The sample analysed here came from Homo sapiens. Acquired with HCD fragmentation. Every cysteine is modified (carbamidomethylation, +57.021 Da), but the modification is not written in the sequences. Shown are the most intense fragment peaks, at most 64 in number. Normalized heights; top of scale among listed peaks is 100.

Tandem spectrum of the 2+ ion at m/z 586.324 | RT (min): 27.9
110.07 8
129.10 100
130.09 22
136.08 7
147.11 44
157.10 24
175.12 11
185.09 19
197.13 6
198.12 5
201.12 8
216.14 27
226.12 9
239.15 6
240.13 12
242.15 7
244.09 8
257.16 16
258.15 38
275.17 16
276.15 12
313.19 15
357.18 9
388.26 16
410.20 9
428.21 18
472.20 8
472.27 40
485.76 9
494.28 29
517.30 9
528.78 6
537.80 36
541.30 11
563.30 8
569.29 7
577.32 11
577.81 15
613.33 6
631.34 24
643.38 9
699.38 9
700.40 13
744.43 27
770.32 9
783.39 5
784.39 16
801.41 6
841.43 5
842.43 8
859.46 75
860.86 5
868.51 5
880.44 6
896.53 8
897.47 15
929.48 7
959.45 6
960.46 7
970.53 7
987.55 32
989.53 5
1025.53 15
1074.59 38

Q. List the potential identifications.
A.
1. PSKDINQ(deam)LQK	highly likely
2. PSKDIN(deam)QLQK	less likely
The doubt is over which residue is modified.

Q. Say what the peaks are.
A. 129.10 -> y1-H2O; 130.09 -> y1-NH3; 147.11 -> y1; 157.10 -> a2; 185.09 -> b2; 198.12 -> SK-H2O internal; 216.14 -> SK internal; 242.15 -> LQ internal; 244.09 -> NQ(deam) internal; 257.16 -> y2-H2O; 258.15 -> y2-NH3; 275.17 -> y2; 313.19 -> b3; 357.18 -> INQ(deam) internal; 388.26 -> y3; 410.20 -> b4-H2O; 428.21 -> b4; 485.76 -> y8-NH3++; 494.28 -> y8++; 517.30 -> y4; 537.80 -> y9++; 541.30 -> b5; 577.32 -> prec-H2O++; 577.81 -> prec-NH3++; 631.34 -> y5; 744.43 -> y6; 784.39 -> b7; 842.43 -> y7-NH3; 859.46 -> y7; 897.47 -> b8; 970.53 -> y8-NH3; 987.55 -> y8; 1025.53 -> b9; 1074.59 -> y9